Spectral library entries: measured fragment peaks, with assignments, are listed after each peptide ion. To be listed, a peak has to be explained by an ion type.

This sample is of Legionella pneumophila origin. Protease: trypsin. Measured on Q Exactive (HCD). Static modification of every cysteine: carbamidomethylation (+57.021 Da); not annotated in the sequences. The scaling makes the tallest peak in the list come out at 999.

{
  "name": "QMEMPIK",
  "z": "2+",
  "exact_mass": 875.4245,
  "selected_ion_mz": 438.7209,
  "ions": [[101.071, 106, "a1"], [102.055, 279, "Imm-E"], [104.053, 207, "Imm-M"], [129.102, 420, "y1-H2O"], [130.086, 481, "y1-NH3"], [147.113, 933, "y1"], [183.149, 356, "internal PI-CO"], [211.144, 194, "internal PI"], [232.111, 59, "a2"], [233.095, 41, "internal ME-CO"], [242.096, 146, "b2-H2O"], [242.186, 33, "y2-H2O"], [243.080, 268, "b2-NH3"], [260.106, 29, "b2"], [260.197, 200, "y2"], [261.090, 74, "internal ME"], [339.239, 36, "y3-H2O"], [340.133, 31, "internal EMP-H2O"], [342.184, 65, "internal MPI"], [357.250, 999, "y3"], [358.143, 27, "internal EMP"], [371.138, 204, "b3-H2O"], [372.122, 448, "b3-NH3"], [389.149, 40, "b3"], [429.714, 342, "parent-H2O(2+)"], [470.278, 29, "y4-H2O"], [488.290, 304, "y4"], [502.179, 631, "b4-H2O"], [503.163, 39, "b4-NH3"], [599.232, 149, "b5-H2O"], [599.322, 219, "y5-H2O"], [617.333, 313, "y5"], [712.317, 136, "b6-H2O"], [748.374, 104, "y6"]]
}
Probability correct: 0.99

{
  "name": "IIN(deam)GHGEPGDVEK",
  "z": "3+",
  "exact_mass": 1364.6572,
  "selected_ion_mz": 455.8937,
  "ions": [[102.055, 148, "Imm-E"], [110.072, 463, "Imm-H"], [129.102, 362, "y1-H2O"], [130.086, 250, "y1-NH3"], [147.113, 451, "y1"], [167.093, 62, "internal GH-CO"], [195.088, 149, "internal GH"], [199.181, 999, "a2"], [201.123, 48, "internal IN(deam)-CO"], [227.175, 103, "b2"], [229.118, 62, "internal IN(deam)"], [252.109, 23, "internal GHG"], [258.145, 192, "y2-H2O"], [270.109, 106, "internal PGD"], [276.155, 213, "y2"], [306.120, 21, "internal HGE-H2O"], [310.114, 234, "internal N(deam)GH"], [322.666, 39, "y6(2+)"], [324.130, 23, "internal HGE"], [367.135, 113, "internal N(deam)GHG"], [369.177, 67, "internal PGDV"], [375.224, 282, "y3"], [381.152, 61, "internal GHGE"], [423.199, 104, "internal IN(deam)GH"], [484.228, 346, "y9(2+)"], [490.252, 21, "y4"], [498.220, 110, "internal PGDVE"], [512.738, 199, "y10(2+)"], [547.272, 56, "y5"], [561.247, 114, "y11-H2O(2+)"], [570.252, 518, "y11(2+)"], [617.789, 113, "y12-H2O(2+)"], [626.316, 39, "y6-H2O"], [626.794, 392, "y12(2+)"], [644.326, 759, "y6"], [755.357, 62, "y7-H2O"], [773.368, 53, "y7"], [812.380, 36, "y8-H2O"], [830.390, 538, "y8"], [1024.469, 14, "y10"]]
}
Probability correct: 0.99

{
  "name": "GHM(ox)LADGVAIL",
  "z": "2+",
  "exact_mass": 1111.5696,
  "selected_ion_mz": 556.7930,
  "ions": [[110.072, 224, "Imm-H"], [132.102, 153, "y1"], [195.088, 39, "b2"], [228.134, 45, "internal GVA"], [245.186, 311, "y2"], [272.124, 43, "internal DGV"], [300.155, 36, "internal LAD"], [342.123, 73, "b3"], [399.185, 46, "b8(2+)"], [455.208, 32, "b4"], [526.245, 110, "b5"], [634.293, 26, "b7-CH4SO"], [641.271, 94, "b6"], [698.294, 150, "b7"], [733.362, 105, "b8-CH4SO"], [769.365, 37, "a8"], [779.352, 40, "b8-H2O"], [797.362, 526, "b8"], [804.401, 240, "b9-CH4SO"], [840.404, 45, "a9"], [850.388, 86, "b9-H2O"], [868.399, 999, "b9"], [981.479, 31, "b10"]]
}
Probability correct: 0.99

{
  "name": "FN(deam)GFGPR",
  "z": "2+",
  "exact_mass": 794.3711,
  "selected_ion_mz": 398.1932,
  "ions": [[120.081, 999, "Imm-F"], [175.119, 32, "y1"], [235.108, 105, "a2"], [255.145, 34, "y2-NH3"], [263.103, 79, "b2"], [272.172, 24, "y2"], [312.167, 58, "y3-NH3"], [320.124, 33, "b3"], [329.193, 135, "y3"], [476.262, 55, "y4"], [516.256, 23, "y5-NH3"], [533.283, 447, "y5"], [631.283, 15, "y6-NH3"], [648.310, 381, "y6"]]
}
Probability correct: 0.99

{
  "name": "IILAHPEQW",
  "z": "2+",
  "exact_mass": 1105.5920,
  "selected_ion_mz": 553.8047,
  "ions": [[101.071, 38, "Imm-Q"], [102.055, 25, "Imm-E"], [110.072, 200, "Imm-H"], [159.092, 120, "Imm-W"], [199.108, 12, "internal PE-CO"], [199.181, 999, "a2"], [205.097, 147, "y1"], [227.103, 44, "internal PE"], [227.175, 318, "b2"], [235.119, 82, "internal HP"], [315.145, 76, "y2-H2O"], [316.129, 91, "y2-NH3"], [322.187, 221, "internal LAH"], [333.156, 70, "y2"], [340.260, 27, "b3"], [346.151, 41, "internal HPE-H2O"], [355.161, 165, "internal PEQ"], [364.162, 10, "internal HPE"], [411.297, 19, "b4"], [435.199, 11, "internal AHPE"], [435.271, 69, "internal ILAH"], [520.361, 59, "a5"], [541.242, 31, "y4-H2O"], [542.225, 86, "y4-NH3"], [548.356, 78, "b5"], [559.251, 343, "y4"], [678.300, 78, "y5-H2O"], [696.311, 54, "y5"], [767.348, 75, "y6"], [774.450, 34, "b7"], [863.405, 72, "y7-NH3"], [874.516, 21, "a8"], [880.432, 366, "y7"], [902.510, 60, "b8"], [976.491, 12, "y8-NH3"], [993.516, 80, "y8"]]
}
Probability correct: 0.99